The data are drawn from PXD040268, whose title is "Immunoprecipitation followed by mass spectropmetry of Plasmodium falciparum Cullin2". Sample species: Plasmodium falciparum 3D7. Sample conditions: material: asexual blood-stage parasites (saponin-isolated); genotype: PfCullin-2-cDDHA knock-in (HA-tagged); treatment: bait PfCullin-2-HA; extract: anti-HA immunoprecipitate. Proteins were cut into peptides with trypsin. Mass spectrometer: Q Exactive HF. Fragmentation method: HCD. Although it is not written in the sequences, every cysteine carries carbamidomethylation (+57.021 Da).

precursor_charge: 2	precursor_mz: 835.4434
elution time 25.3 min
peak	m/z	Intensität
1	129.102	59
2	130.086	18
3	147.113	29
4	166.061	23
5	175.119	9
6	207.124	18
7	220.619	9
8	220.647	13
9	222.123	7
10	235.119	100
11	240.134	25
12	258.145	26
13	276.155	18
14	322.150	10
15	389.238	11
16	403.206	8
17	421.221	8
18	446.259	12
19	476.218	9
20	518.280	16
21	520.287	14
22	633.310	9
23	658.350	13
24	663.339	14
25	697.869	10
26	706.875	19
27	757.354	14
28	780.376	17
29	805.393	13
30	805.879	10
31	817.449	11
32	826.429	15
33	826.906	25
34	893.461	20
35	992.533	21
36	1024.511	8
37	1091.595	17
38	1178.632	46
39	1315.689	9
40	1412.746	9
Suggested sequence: EKPHSVVLFDELEK
Confidence: secure, 99%
Not ruled out: nothing close
Modifications: none | Calculated monoisotopic mass: 1668.8723 Da | Error: -0.0 ppm | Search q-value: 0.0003 | Protein: Heat shock protein 101 (PF3D7_1116800, Q8IIJ8) | Residues: 701-714 | Species: Plasmodium falciparum | Neutral mass: 1668.872 Da | Order not shown by the fragments: E1-K2
Fragment annotation:
235.119 → internal PH
129.102 → y1-H2O
1178.632 → y10
147.113 → y1
258.145 → b2
240.134 → b2-H2O
992.533 → y8
893.461 → y7
706.875 → y12²⁺
207.124 → internal PH-CO
130.086 → y1-NH3
276.155 → y2
780.376 → y6
1091.595 → y9
518.280 → y4
826.429 → precursor-H2O²⁺
520.287 → internal PHSVV
658.350 → y11²⁺
389.238 → y3
322.150 → internal PHS
697.869 → b12²⁺
1412.746 → y12
1315.689 → y11
633.310 → y5
421.221 → internal PHSV